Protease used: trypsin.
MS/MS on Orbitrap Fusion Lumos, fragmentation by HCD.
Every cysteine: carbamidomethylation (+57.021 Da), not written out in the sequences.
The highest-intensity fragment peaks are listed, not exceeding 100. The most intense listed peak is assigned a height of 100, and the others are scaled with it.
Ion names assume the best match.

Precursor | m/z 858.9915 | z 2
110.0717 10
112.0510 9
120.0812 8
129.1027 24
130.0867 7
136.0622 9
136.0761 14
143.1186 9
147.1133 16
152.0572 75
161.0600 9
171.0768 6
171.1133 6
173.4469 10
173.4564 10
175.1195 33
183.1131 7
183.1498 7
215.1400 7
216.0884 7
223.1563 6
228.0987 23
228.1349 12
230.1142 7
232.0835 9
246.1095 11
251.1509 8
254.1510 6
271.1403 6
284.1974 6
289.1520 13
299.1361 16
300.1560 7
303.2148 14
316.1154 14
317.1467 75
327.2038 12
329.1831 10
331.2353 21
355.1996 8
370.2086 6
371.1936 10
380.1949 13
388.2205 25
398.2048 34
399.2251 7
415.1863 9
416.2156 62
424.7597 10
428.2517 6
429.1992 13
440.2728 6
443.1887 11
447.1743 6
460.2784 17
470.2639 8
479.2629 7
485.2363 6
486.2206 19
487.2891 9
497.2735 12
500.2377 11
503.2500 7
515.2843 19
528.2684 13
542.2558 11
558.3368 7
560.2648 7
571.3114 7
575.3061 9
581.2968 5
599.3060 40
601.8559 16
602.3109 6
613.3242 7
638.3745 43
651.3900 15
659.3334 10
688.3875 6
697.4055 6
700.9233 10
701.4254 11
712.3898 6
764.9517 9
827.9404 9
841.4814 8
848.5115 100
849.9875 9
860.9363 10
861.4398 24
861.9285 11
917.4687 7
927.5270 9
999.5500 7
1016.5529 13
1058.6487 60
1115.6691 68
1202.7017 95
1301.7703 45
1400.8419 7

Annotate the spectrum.
848.5115	y7+
1202.7017	y11+
317.1467	b4+
1115.6691	y10+
416.2156	b5+
1058.6487	y9+
1301.7703	y12+
638.3745	y5+
398.2048	b5-H2O+
175.1195	y1+
388.2205	a5+
228.0987	b3-H2O+
515.2843	b6+
299.1361	b4-H2O+
601.8559	y11++
651.3900	y12++
303.2148	y2+
289.1520	a4+
228.1349	int(GAV)
327.2038	int(GAVV)
497.2735	b6-H2O+
701.4254	y13++ isotope
246.1095	b3+
110.0717	imm H
700.9233	y13++
329.1831	int(TGAV)
659.3334	b8+
143.1186	int(AV-CO)
487.2891	a6+
764.9517	y15++
849.9875	prec-H2O++
355.1996	int(SGPI)
558.3368	y10++
230.1142	int(TGA)
1400.8419	y13+
440.2728	y3+
171.1133	int(AV)
171.0768	b2-H2O+
602.3109	b7+

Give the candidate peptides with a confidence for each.
- STGAVVSGPIPLPTHKR [secure, 99%]

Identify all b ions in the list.
b3, b4, b5, b6, b7 and b8.

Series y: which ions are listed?
y1, y2, y3, y5, y7, y9, y10, y11, y12, y13 and y15.